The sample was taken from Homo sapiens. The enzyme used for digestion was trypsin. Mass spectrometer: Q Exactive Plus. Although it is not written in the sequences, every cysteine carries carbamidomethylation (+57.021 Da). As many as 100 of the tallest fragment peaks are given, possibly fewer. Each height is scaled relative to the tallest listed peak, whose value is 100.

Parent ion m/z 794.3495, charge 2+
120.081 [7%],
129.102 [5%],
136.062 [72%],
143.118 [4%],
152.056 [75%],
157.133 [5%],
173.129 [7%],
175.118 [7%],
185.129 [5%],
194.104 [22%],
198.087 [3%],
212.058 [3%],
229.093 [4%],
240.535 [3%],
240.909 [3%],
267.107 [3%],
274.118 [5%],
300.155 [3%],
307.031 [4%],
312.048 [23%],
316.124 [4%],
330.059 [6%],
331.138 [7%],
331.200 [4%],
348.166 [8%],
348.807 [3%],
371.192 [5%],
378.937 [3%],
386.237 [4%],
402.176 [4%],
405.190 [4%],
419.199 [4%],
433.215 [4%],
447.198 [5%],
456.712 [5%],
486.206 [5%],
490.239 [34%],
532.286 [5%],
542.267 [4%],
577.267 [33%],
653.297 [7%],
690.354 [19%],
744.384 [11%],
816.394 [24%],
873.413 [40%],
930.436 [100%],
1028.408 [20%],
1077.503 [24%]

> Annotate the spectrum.
y_1 +R = 175.118 | y_5 = 433.215 | y_6 +G = 490.239 | y_7 +S = 577.267 | y_8 +L = 690.354 | y_11++ +GGS(ph) = 486.206 | y_12 +G = 1028.408 | b_2 +LA = 185.129 | y_10-H3PO4 = 816.394 | y_11-H3PO4 = 873.413 | y_12-H3PO4 = 930.436 | y_13-H3PO4 = 1077.503 | y_17-H3PO4++ = 653.297 | b_7-H2O = 542.267 | a_2 = 157.133 | int GGGG = 229.093 | immonium F = 120.081

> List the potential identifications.
1. LAGGGGFGGGS(ph)LSGGGGSR | very strong, 99%

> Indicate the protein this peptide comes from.
Keratin, type I cytoskeletal 15 (KRT15, P19012), residues 24 to 42.

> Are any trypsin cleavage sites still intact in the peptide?
Zero missed sites.

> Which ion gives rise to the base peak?
m/z 930.436 is y_12-H3PO4: the last 12 residues (GGGSLSGGGGSR), charge 1+ after loss of phosphoric acid.